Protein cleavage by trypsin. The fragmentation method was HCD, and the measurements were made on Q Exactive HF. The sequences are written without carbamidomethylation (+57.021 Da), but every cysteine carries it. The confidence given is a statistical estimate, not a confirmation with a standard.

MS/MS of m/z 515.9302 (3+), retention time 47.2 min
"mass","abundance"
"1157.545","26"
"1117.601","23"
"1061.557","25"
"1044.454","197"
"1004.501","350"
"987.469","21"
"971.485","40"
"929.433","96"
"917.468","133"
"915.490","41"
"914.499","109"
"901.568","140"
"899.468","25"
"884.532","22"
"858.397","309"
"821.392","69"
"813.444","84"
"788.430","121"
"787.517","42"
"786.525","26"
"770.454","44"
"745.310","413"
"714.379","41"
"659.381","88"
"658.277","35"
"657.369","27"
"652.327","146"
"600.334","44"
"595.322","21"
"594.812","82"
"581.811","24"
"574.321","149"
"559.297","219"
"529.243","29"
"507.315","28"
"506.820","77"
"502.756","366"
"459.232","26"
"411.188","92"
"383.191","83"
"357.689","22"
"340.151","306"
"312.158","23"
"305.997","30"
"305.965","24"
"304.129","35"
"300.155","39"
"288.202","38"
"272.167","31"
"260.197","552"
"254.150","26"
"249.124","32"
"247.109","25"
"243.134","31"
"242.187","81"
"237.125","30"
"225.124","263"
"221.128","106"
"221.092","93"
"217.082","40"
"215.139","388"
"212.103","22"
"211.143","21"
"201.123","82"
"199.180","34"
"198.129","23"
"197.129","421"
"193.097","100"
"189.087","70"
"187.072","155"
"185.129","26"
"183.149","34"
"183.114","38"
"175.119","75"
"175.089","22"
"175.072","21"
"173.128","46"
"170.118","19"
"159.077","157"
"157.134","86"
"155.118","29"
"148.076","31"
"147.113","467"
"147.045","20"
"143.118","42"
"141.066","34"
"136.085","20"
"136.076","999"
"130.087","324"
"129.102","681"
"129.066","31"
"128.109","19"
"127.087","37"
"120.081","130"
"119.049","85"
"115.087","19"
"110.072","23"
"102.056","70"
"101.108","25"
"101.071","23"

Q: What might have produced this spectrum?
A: ELDALSEEARGDLK (prob. 0.99)

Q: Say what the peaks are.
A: 147.113: y1 +K | 260.197: y2 +L | 659.381: y6 | 788.430: y7 +E | 917.468: y8 +E | 459.232: y8^2 | 1004.501: y9 +S | 502.756: y9^2 | 1117.601: y10 +L | 559.297: y10^2 | 594.812: y11^2 +A | 652.327: y12^2 +D | 243.134: b2 +EL | 129.102: y1-H2O | 130.087: y1-NH3 | 242.187: y2-H2O | 899.468: y8-H2O | 987.469: y9-NH3 | 225.124: b2-H2O | 340.151: b3-H2O | 411.188: b4-H2O | 102.056: a1 | 215.139: a2 | 300.155: internal-LDA | 101.108: imm(K)

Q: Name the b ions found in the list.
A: b2.